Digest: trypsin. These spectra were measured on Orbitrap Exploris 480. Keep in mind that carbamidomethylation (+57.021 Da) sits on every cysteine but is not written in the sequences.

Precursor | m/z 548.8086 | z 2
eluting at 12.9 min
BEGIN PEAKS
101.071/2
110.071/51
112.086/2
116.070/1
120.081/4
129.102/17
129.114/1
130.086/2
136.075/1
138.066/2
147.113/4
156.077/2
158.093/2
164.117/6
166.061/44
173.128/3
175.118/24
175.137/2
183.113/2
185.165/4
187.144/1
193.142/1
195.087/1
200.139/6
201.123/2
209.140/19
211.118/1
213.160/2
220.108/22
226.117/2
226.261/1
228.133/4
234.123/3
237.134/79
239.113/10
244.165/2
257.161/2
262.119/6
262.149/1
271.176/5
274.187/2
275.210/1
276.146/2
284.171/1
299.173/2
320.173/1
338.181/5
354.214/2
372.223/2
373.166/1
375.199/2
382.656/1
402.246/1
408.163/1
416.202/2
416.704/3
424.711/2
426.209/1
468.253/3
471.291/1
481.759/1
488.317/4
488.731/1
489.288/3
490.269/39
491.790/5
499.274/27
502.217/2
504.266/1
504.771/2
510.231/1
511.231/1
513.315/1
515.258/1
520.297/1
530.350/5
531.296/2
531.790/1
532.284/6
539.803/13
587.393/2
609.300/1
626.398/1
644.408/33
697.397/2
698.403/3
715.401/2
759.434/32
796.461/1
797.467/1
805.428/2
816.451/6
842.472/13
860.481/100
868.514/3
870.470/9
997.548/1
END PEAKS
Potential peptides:
* VHTDGVLTVR [secure, 99%]
Molecular formula: C47H81N15O15
Monoisotopic mass: 1095.6037 Da
Matched intensity: 67%
Backbone bonds with an ion: 8 of 9
Residues the ladder does not order: L7-T8
Assignments: [(110.071, "immonium H"), (112.086, "immonium R-NH3"), (129.114, "immonium R"), (158.093, "y1-NH3+"), (173.128, "internal TV-CO"), (175.118, "y1+"), (183.113, "internal TV-H2O"), (185.165, "internal VL-CO"), (201.123, "internal TV"), (209.140, "a2+"), (211.118, "internal HT-CO"), (213.160, "internal VL"), (237.134, "b2+"), (239.113, "internal HT"), (257.161, "y2-NH3+"), (274.187, "y2+"), (320.173, "b3-H2O+"), (338.181, "b3+"), (471.291, "y4-NH3+"), (488.317, "y4+"), (490.269, "y9-H2O++"), (499.274, "y9++"), (510.231, "b5+"), (539.803, "precursor-H2O++"), (609.300, "b6+"), (626.398, "y6-H2O+"), (644.408, "y6+"), (759.434, "y7+"), (842.472, "y8-H2O+"), (860.481, "y8+"), (997.548, "y9+")]